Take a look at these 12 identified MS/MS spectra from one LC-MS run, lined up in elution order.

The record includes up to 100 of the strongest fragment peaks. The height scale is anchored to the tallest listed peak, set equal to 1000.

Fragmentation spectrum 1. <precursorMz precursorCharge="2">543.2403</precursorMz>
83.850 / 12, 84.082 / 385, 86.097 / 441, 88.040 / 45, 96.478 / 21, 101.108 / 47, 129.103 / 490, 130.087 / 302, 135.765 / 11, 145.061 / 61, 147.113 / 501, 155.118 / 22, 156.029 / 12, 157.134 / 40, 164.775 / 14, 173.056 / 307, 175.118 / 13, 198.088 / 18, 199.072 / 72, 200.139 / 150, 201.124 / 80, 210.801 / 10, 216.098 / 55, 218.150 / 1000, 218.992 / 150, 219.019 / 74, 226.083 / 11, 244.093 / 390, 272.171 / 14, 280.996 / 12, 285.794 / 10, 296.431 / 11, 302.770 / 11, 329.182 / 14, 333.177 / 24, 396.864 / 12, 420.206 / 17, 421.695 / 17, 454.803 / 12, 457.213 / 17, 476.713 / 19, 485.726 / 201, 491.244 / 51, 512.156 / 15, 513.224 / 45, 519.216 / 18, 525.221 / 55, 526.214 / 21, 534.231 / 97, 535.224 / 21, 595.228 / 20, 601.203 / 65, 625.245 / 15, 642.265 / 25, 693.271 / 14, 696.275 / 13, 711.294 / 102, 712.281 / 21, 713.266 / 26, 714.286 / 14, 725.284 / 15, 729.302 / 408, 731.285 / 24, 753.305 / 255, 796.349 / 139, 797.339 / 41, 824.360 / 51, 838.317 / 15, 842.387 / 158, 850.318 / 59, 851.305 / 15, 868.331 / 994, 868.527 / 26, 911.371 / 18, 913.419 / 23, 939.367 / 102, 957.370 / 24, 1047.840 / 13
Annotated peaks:
84.082,K-NH3 immonium
86.097,L/I immonium
88.040,a1+
101.108,K immonium
129.103,y1-H2O+
130.087,y1-NH3+
145.061,a2+
147.113,y1+
173.056,b2+
200.139,y2-H2O+
201.124,y2-NH3+
216.098,a3+
218.150,y2+
226.083,b3-H2O+
244.093,b3+
329.182,int GAIS
333.177,y3+
420.206,y4+
421.695,y8++
457.213,y9++
485.726,y10++
491.244,y5+
534.231,prec-H2O++
595.228,b6+
625.245,y6-NH3+
642.265,y6+
711.294,y7-H2O+
712.281,y7-NH3+
729.302,y7+
753.305,b8+
842.387,y8+
850.318,b9-H2O+
868.331,b9+
911.371,a10+
913.419,y9+
939.367,b10+
Best hit: DGAISEASDAK, carrying a sodium ion in place of a proton (+21.982 Da) at an undetermined site
Probability correct: 0.90
Other contenders: none close
Protein: ATP synthase subunit alpha, mitochondrial (blw, P35381) | Neutral mass: 1084.466 Da

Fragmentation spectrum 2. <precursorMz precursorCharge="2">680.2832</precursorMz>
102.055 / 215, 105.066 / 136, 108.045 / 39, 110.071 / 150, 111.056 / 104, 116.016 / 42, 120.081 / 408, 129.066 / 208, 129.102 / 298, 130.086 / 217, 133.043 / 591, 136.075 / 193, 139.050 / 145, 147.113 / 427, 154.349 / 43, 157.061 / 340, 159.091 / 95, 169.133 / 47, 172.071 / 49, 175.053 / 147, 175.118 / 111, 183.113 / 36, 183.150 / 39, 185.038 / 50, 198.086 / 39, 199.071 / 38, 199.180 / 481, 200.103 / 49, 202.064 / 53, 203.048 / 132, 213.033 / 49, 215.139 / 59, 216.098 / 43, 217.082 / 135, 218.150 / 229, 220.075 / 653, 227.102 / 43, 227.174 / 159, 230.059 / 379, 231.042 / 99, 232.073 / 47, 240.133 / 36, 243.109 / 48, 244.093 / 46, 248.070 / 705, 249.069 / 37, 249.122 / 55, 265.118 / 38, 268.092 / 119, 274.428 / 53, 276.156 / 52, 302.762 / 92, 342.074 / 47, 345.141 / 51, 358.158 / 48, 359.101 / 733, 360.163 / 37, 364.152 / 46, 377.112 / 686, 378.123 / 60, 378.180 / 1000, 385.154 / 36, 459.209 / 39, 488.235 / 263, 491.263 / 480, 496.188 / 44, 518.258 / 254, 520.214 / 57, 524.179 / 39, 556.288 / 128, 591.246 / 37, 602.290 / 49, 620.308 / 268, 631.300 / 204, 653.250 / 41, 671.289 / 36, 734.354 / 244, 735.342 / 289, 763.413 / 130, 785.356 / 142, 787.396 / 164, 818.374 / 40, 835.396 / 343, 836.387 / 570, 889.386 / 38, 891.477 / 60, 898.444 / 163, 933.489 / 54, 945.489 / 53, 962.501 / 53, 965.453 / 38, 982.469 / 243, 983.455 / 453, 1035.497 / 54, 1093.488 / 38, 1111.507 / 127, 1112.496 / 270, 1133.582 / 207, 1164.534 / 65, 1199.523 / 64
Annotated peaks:
102.055,E immonium
120.081,F immonium
129.102,y1-H2O+
130.086,y1-NH3+
133.043,a1+
147.113,y1+
199.071,int SE-H2O
217.082,int SE
218.150,y2+
220.075,a2+
230.059,b2-H2O+
232.073,int C(cam)A
248.070,b2+
249.122,int FT
358.158,int N(deam)EI
359.101,b3-H2O+
364.152,int SEF
377.112,b3+
378.180,y3+
459.209,int TN(deam)EI
491.263,y4+
496.188,a4+
524.179,b4+
602.290,y5-H2O+
620.308,y5+
735.342,y6+
818.374,y7-H2O+
836.387,y7+
965.453,y8-H2O+
983.455,y8+
1112.496,y9+
1199.523,y10+
Best hit: C(cam)SEFTN(deam)EIC(cam)AK
Probability correct: 0.98
Other contenders: none close
Modifications: carbamidomethylation on C1, deamidation on N6 and carbamidomethylation on C9 | Explained intensity: 57% | Bond coverage: 10 of 10 | Protein: Probable isocitrate dehydrogenase [NAD] subunit alpha, mitochondrial (Idh3a, Q9VWH4) | Neutral mass: 1358.552 Da

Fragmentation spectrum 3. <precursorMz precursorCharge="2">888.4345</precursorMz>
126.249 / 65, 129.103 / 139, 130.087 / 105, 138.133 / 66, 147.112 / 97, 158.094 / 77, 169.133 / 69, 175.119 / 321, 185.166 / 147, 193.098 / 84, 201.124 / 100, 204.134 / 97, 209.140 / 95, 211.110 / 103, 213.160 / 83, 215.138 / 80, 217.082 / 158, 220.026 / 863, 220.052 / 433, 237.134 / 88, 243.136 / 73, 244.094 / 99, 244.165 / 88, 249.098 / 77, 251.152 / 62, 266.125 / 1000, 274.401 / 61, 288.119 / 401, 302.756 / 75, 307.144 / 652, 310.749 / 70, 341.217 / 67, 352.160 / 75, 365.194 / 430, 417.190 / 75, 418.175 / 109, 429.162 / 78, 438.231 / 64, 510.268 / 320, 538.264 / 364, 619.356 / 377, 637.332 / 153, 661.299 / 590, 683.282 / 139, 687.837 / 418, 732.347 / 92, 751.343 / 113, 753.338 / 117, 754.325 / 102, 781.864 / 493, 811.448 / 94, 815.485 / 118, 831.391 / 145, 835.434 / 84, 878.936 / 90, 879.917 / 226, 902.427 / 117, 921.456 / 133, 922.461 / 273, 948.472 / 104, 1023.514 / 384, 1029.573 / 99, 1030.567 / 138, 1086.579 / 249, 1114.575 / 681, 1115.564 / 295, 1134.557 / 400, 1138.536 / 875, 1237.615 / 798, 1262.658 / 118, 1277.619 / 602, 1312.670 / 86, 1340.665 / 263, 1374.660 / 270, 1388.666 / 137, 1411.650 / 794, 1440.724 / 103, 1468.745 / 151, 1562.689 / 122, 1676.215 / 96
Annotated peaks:
158.094,y1-NH3+
175.119,y1+
217.082,b2+
288.119,b3+
352.160,int HVD
510.268,a5+
538.264,b5+
619.356,y5+
637.332,b6+
687.837,y12++
835.434,y7+
878.936,prec-H2O++
922.461,y8+
1023.514,y9+
1138.536,y10+
1237.615,y11+
1374.660,y12+
Best hit: TDALHVDTSSEPLAYR with an M+1 precursor
Probability correct: 0.99
Other contenders: none close
Modifications: none | Explained intensity: 30% | Bond coverage: 10 of 15 | Neutral mass: 1774.854 Da (M+1 peak)

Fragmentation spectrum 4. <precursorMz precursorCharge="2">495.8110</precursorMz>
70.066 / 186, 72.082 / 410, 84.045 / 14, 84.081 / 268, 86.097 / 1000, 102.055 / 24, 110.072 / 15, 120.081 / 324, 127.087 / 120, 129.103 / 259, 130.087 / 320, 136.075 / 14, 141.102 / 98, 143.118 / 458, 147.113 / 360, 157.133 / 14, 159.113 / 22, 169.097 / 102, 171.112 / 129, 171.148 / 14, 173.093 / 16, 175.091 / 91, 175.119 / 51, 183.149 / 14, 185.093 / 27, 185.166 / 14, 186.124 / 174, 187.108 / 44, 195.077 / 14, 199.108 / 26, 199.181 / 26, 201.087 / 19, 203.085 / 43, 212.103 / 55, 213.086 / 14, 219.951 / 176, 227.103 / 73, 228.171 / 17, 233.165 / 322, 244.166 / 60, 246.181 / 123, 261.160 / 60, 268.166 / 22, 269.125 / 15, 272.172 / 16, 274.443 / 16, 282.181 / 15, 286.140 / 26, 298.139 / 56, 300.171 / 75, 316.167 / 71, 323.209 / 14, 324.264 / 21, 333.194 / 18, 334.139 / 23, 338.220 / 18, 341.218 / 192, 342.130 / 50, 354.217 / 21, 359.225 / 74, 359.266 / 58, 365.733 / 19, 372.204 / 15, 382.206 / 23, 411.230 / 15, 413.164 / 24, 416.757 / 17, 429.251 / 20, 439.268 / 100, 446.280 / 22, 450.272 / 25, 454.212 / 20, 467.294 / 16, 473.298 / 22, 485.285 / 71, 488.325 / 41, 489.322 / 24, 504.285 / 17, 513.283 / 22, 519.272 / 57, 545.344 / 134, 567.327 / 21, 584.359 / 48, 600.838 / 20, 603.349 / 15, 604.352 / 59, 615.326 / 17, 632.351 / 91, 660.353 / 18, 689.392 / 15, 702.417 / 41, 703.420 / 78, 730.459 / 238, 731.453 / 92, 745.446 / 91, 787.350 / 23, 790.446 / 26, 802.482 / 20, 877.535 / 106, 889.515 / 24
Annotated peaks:
72.082,V immonium
84.081,K-NH3 immonium
86.097,L/I immonium
120.081,F immonium
129.103,y1-H2O+
130.087,y1-NH3+
147.113,y1+
228.171,y2-H2O+
233.165,a2+
246.181,y2+
261.160,b2+
300.171,int WL
333.194,int FK(cam)
359.266,y3+
365.733,y5++
372.204,int K(cam)W
429.251,b3-NH3+
439.268,y6++
446.280,b3+
485.285,int K(cam)WL
519.272,int FK(cam)W
545.344,y4+
584.359,int K(cam)WLV
615.326,b4-NH3+
632.351,b4+
730.459,y5+
745.446,b5+
877.535,y6+
Best hit: LFK(cam)WLVK
Probability correct: 0.90
Other contenders: none close
Modifications: carbamidomethylation on K3 | Explained intensity: 57% | Bond coverage: 6 of 6 | Neutral mass: 989.607 Da

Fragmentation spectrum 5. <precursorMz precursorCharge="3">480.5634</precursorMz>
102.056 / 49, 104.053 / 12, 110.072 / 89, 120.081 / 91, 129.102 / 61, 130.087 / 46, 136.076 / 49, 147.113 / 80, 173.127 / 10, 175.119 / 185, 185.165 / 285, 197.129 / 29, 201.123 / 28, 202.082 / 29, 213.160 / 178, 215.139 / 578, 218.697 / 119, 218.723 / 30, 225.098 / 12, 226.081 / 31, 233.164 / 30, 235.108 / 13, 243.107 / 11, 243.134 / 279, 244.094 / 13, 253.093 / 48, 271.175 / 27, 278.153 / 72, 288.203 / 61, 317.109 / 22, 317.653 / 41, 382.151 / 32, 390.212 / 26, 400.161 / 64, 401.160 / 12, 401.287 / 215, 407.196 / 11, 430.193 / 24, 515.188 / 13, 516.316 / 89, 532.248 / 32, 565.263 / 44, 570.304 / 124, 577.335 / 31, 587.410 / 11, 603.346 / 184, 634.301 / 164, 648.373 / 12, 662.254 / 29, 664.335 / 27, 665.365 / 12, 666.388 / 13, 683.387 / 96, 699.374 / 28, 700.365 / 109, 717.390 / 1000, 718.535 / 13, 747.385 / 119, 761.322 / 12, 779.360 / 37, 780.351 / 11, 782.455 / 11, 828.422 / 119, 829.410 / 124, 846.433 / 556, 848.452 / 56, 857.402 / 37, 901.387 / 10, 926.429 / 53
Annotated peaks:
102.056,E immonium
104.053,M immonium
110.072,H immonium
120.081,F immonium
129.102,y1-H2O+
130.087,y1-NH3+
147.113,y1+
233.164,a2+
278.153,y2+
407.196,y3+
532.248,y9++
565.263,y5+
664.335,y6+
779.360,y7+
926.429,y8+
Best hit: IFDHFDVGTEMK with an M+1 precursor
Probability correct: 0.90
Other contenders: none close
Modifications: none | Explained intensity: 12% | Bond coverage: 8 of 11 | Neutral mass: 1438.668 Da (M+1 peak)

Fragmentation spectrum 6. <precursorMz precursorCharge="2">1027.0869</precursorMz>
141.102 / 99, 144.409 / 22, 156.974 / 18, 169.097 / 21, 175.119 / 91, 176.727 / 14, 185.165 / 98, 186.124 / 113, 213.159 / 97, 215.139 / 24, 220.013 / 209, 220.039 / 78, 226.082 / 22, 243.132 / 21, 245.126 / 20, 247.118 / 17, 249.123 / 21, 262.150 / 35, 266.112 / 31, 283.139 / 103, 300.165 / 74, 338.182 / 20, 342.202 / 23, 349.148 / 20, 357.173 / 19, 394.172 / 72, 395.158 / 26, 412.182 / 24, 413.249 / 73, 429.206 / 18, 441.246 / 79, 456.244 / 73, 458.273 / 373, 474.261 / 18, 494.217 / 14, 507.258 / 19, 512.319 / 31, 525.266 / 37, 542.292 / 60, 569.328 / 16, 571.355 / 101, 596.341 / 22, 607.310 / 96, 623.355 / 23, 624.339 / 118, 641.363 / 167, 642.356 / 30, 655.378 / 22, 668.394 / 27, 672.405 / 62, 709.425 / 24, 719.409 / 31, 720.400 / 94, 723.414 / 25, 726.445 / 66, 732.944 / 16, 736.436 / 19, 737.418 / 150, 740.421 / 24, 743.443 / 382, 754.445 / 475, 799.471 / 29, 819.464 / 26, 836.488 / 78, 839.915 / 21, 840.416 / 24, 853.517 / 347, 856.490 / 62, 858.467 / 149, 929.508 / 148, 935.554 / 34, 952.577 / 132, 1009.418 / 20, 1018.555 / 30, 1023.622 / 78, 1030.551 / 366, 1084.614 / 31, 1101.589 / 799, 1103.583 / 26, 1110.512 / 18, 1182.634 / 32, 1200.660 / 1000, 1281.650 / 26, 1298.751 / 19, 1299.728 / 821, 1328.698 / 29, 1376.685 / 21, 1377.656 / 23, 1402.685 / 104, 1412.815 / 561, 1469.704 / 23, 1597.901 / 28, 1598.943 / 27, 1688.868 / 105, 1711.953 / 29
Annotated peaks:
175.119,y1+
185.165,a2+
213.159,b2+
215.139,int TL
243.132,int LE
245.126,y2-NH3+
262.150,y2+
300.165,int NK(cam)
342.202,b3+
413.249,int NK(cam)L
441.246,y4-NH3+
456.244,b4+
458.273,y4+
512.319,b9++
542.292,y11-H2O++
571.355,y5+
623.355,b5-H2O+
624.339,b5-NH3+
641.363,b5+
655.378,y6-NH3+
672.405,y6+
736.436,b6-H2O+
737.418,b6-NH3+
743.443,y7+
754.445,b6+
799.471,y15++
836.488,b7-NH3+
853.517,b7+
856.490,y16++
858.467,y8+
929.508,y9+
935.554,b8-NH3+
952.577,b8+
1023.622,b9+
1030.551,y10+
1101.589,y11+
1182.634,y12-H2O+
1200.660,y12+
1299.728,y13+
1412.815,y14+
1711.953,y16+
Best hit: VLENK(cam)LVVATADATLPVSR
Probability correct: 0.90
Other contenders: none close
Modifications: carbamidomethylation on K5 | Explained intensity: 78% | Bond coverage: 16 of 18 | Protein: AT02348p (UQCR-C2, Q9VV75) | Neutral mass: 2052.159 Da

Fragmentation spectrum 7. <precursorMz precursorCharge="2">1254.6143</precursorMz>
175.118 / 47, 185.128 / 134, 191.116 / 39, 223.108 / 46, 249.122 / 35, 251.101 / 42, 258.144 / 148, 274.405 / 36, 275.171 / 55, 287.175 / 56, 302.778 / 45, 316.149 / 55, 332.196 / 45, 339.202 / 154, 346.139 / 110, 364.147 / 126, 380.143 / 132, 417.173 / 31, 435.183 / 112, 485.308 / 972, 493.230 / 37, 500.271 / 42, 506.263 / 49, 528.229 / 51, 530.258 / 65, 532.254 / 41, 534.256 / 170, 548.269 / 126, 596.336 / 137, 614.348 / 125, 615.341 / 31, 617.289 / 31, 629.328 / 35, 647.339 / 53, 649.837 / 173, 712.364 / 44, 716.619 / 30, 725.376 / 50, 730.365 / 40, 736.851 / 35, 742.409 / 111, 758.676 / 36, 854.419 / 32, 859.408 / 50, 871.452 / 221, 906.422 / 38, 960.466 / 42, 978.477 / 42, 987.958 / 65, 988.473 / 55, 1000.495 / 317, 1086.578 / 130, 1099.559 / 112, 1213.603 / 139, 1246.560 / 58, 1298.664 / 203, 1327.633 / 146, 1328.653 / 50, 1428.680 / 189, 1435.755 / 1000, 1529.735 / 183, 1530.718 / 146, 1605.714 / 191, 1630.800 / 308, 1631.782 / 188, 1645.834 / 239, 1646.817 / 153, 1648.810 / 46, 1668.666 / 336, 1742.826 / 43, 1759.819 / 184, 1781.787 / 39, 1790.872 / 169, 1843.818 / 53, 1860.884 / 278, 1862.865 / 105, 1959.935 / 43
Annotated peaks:
185.128,b2+
249.122,int FT
258.144,y2-NH3+
275.171,y2+
316.149,int TDV
332.196,b3+
339.202,int PLQ
346.139,int FTD-H2O
364.147,int FTD
435.183,int AFTD
485.308,y4+
530.258,b5-H2O+
548.269,b5+
596.336,y5-H2O+
614.348,y5+
629.328,b6-H2O+
647.339,b6+
725.376,y6-NH3+
742.409,y6+
854.419,y7-NH3+
859.408,b8-H2O+
871.452,y7+
960.466,b9-H2O+
978.477,b9+
1000.495,y8+
1099.559,y9+
1213.603,y10+
1327.633,y11+
1428.680,y12+
1529.735,y13+
1630.800,y14+
1742.826,y15-NH3+
1759.819,y15+
1860.884,y16+
1959.935,y17+
Best hit: IAFTDVTETTTNNVEEQEPLQK with an M+1 precursor
Probability correct: 0.99
Other contenders: none close
Modifications: none | Explained intensity: 52% | Bond coverage: 17 of 21 | Protein: Lon protease homolog, mitochondrial (Lon, Q7KUT2) | Neutral mass: 2507.214 Da (M+1 peak)

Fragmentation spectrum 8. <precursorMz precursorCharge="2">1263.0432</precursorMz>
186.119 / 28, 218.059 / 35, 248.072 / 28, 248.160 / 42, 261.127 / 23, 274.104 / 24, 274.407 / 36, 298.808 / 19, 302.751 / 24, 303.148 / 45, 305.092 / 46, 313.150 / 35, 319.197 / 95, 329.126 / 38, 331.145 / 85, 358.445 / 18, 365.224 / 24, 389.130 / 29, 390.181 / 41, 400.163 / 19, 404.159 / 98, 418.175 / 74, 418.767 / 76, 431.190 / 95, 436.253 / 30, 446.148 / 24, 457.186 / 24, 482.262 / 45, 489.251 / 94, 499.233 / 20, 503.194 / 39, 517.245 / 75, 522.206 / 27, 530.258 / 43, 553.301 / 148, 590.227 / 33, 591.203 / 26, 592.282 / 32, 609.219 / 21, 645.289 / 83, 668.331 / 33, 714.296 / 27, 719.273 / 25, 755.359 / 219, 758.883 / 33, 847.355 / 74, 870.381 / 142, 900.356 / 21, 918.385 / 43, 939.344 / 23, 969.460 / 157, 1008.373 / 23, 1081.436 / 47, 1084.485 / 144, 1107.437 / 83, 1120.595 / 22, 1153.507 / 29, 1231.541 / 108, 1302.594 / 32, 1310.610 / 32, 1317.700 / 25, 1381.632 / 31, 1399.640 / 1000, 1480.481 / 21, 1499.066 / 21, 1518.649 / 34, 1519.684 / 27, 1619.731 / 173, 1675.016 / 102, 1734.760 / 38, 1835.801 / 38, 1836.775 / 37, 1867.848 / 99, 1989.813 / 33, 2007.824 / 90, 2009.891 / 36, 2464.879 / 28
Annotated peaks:
218.059,int C(cam)G
248.072,int SC(cam)
248.160,y2+
274.104,int GDT
305.092,int SC(cam)G
319.197,y3+
329.126,b3-H2O+
331.145,int C(cam)GI
389.130,int GDTD
404.159,b4+
418.175,int SC(cam)GI
431.190,int PAFD
482.262,y4+
489.251,a5+
499.233,b5-H2O+
517.245,b5+
530.258,int PAFDV
553.301,y5+
645.289,int PAFDVD
668.331,y6+
755.359,y7+
870.381,y8+
918.385,y17++
969.460,y9+
1084.485,y10+
1107.437,b11-H2O+
1231.541,y11+
1302.594,y12+
1381.632,y13-H2O+
1399.640,y13+
1619.731,y15+
1734.760,y16+
1835.801,y17+
1989.813,y19-H2O+
2007.824,y19+
Best hit: VSC(cam)GIGDTDGYPAFDVDSDAYATK with an M+1 precursor
Probability correct: 0.99
Other contenders: none close
Modifications: carbamidomethylation on C3 | Explained intensity: 71% | Bond coverage: 17 of 23 | Protein: Uncharacterized protein, isoform E (CG17041, B7YZE5) | Neutral mass: 2524.072 Da (M+1 peak)

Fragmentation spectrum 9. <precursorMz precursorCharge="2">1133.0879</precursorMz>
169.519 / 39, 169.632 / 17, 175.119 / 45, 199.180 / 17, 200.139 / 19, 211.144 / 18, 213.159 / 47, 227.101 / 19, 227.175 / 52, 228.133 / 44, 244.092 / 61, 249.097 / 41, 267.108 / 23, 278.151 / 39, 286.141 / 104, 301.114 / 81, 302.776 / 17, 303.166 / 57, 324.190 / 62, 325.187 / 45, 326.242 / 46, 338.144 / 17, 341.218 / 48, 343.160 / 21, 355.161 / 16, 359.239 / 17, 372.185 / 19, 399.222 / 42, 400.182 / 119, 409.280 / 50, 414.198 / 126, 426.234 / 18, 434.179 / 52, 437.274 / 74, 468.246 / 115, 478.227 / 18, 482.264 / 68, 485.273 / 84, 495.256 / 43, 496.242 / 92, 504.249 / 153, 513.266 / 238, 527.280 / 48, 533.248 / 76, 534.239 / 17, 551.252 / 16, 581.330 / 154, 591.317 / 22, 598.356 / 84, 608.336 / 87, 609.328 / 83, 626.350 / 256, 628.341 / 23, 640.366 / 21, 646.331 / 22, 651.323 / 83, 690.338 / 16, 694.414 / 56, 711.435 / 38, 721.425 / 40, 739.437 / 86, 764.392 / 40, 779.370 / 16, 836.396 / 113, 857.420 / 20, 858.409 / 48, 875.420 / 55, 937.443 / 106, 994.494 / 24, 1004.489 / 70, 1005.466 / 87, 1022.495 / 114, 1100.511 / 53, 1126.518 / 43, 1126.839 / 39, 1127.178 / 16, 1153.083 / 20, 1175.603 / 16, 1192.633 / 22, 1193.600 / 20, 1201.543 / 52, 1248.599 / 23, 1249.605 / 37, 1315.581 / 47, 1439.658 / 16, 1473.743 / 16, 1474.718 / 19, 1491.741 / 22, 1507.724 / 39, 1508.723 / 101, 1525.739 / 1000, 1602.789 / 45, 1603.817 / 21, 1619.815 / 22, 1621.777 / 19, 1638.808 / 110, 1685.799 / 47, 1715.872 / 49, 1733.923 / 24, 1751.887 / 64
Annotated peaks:
199.180,int LI-CO
200.139,int QV-CO
211.144,int IP
213.159,int VL
227.101,int PE
227.175,int LI
228.133,int QV
244.092,int DQ
278.151,y2+
286.141,b3+
301.114,int GDQ
325.187,int PLN
326.242,int VLI
341.218,int QVL
343.160,int DQV
400.182,int GDQV
414.198,b4+
426.234,int PLNT
485.273,a5+
495.256,b5-H2O+
496.242,b5-NH3+
504.249,y4+
513.266,b5+
598.356,a6+
608.336,b6-H2O+
609.328,b6-NH3+
626.350,b6+
651.323,y5+
711.435,a7+
721.425,b7-H2O+
739.437,b7+
779.370,y6+
836.396,y7+
937.443,y8+
1100.511,y9+
1201.543,y10+
1315.581,y11+
1507.724,y13-H2O+
1508.723,y13-NH3+
1525.739,y13+
1621.777,y14-NH3+
1638.808,y14+
1733.923,y15-H2O+
1751.887,y15+
Best hit: LGDQVLIPLNTYTGQFPEMK with an M+1 precursor
Probability correct: 0.99
Other contenders: none close
Modifications: none | Explained intensity: 65% | Bond coverage: 14 of 19 | Protein: Amphiphysin (Amph, Q7KLE5) | Neutral mass: 2264.161 Da (M+1 peak)

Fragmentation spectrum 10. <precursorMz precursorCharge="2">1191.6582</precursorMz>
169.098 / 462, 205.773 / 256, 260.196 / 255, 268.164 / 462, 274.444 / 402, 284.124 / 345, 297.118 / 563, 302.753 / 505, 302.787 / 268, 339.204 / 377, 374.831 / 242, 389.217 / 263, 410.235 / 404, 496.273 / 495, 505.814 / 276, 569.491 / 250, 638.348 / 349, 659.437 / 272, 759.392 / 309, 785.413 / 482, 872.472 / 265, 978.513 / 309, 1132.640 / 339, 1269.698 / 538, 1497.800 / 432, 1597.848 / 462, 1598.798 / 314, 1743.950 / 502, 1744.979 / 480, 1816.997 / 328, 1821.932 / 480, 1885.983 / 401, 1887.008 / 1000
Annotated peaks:
260.196,y2+
268.164,int PAV
284.124,int DPA
389.217,int VAAF
410.235,int PAVAA
496.273,b5+
638.348,b7+
785.413,b8+
872.472,y15++
1132.640,y10+
1269.698,y11+
1497.800,y13+
1743.950,y15+
1885.983,y17+
Best hit: IDPAVAAFVDIHNTLVNSLMIK with an M+1 precursor
Probability correct: 0.90
Other contenders: none close
Modifications: none | Explained intensity: 42% | Bond coverage: 7 of 21 | Neutral mass: 2381.302 Da (M+1 peak)

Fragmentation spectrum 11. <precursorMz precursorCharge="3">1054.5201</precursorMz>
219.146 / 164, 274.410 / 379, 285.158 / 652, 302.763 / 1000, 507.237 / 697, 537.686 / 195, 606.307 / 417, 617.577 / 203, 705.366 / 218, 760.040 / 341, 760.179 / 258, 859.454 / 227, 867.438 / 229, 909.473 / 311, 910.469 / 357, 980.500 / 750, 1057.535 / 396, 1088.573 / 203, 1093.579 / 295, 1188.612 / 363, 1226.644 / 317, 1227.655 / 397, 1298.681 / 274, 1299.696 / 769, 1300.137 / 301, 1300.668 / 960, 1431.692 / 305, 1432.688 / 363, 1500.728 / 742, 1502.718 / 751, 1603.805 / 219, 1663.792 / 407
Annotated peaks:
859.454,y7+
980.500,b9+
1093.579,b10+
1188.612,y10+
1431.692,y13+
1432.688,y13+ iso1
1502.718,y14+
1603.805,y15+
Best hit: DISTHAELLIYDWTAGGETEVVVEDIER with an M+1 precursor
Probability correct: 0.90
Other contenders: none close
Modifications: none | Explained intensity: 24% | Bond coverage: 7 of 27 | Protein: NADH dehydrogenase [ubiquinone] 1 alpha subcomplex subunit 10, mitochondrial (ND-42, P91929) | Neutral mass: 3160.538 Da (M+1 peak)

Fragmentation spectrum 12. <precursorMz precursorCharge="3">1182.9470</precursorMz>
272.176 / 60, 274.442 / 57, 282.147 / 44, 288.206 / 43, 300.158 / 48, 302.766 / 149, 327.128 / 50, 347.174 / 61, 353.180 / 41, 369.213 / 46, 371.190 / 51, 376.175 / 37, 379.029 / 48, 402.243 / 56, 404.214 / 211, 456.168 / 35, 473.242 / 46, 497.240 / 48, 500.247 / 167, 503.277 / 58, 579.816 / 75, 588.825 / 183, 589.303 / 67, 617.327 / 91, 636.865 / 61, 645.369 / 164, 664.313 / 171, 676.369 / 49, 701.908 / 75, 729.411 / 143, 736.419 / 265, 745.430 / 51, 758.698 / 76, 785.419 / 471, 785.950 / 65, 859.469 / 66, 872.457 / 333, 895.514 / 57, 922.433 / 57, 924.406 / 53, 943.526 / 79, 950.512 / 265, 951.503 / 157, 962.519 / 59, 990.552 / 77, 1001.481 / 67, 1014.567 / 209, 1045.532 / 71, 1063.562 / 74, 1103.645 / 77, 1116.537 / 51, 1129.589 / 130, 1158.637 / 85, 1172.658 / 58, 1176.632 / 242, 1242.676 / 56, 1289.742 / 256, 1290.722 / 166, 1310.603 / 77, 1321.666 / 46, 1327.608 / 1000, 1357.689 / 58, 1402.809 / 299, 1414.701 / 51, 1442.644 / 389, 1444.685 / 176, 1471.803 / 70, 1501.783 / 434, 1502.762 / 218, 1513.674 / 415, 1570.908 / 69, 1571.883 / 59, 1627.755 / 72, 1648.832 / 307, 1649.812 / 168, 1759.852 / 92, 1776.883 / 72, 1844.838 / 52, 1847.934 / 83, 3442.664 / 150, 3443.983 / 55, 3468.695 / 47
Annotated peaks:
272.176,a2+
300.158,y6-H2O++
327.128,int DPN
404.214,y4+
497.240,int PANVD
503.277,y5+
579.816,b10-H2O++
588.825,b10++
617.327,y6+
645.369,b11++
664.313,y13++
701.908,b12++
736.419,b13-H2O++
745.430,b13++
785.419,y8+
785.950,b14-H2O++
872.457,y9+
962.519,b8+
1001.481,y10+
1045.532,b9-H2O+
1063.562,b9+
1116.537,y11+
1158.637,b21++
1176.632,b10+
1289.742,b11+
1310.603,y13-NH3+
1327.608,y13+
1402.809,b12+
1442.644,y14+
1471.803,b13-H2O+
1513.674,y15+
1570.908,b14-H2O+
1844.838,y18+
Best hit: WLPVHTVETILISVISMLADPNDESPANVDAAK with an M+1 precursor
Probability correct: 0.99
Other contenders: none close
Modifications: none | Explained intensity: 54% | Bond coverage: 18 of 32 | Neutral mass: 3545.819 Da (M+1 peak)

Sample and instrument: The sample was obtained from Drosophila melanogaster. Sample details: material: flight muscle. Protein cleavage by trypsin. Recorded with HCD fragmentation (instrument: Q Exactive HF).